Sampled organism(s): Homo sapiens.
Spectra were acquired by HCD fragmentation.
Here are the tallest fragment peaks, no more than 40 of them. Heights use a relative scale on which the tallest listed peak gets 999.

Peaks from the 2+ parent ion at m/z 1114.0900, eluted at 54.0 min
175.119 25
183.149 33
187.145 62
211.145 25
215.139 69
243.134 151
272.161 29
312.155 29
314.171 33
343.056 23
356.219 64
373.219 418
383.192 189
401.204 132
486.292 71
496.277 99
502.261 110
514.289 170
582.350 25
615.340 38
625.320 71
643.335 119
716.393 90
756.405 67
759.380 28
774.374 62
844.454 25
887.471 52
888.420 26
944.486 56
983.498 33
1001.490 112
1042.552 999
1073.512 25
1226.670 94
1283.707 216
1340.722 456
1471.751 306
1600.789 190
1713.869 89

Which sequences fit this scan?
  IELSALEMGGLAPTQTLEPTR [0.99]

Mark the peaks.
m/z 175.119: y1
m/z 215.139: a2
m/z 243.134: b2
m/z 272.161: internal LSA
m/z 314.171: internal ALE
m/z 356.219: b3
m/z 373.219: y3
m/z 401.204: internal ELSA
m/z 486.292: a5
m/z 496.277: b5-18
m/z 502.261: y4
m/z 514.289: b5
m/z 615.340: y5
m/z 716.393: y6
m/z 756.405: b7
m/z 844.454: y7
m/z 887.471: b8
m/z 944.486: b9
m/z 983.498: b10-18
m/z 1001.490: b10
m/z 1042.552: y9
m/z 1226.670: y11
m/z 1283.707: y12
m/z 1340.722: y13
m/z 1471.751: y14
m/z 1600.789: y15
m/z 1713.869: y16

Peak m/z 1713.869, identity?
m/z 1713.869 is labelled y16, which refers to the last 16 residues (LEMGGLAPTQTLEPTR), charge 1+.

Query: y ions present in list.
y1, y3, y4, y5, y6, y7, y9, y11, y12, y13, y14, y15 and y16.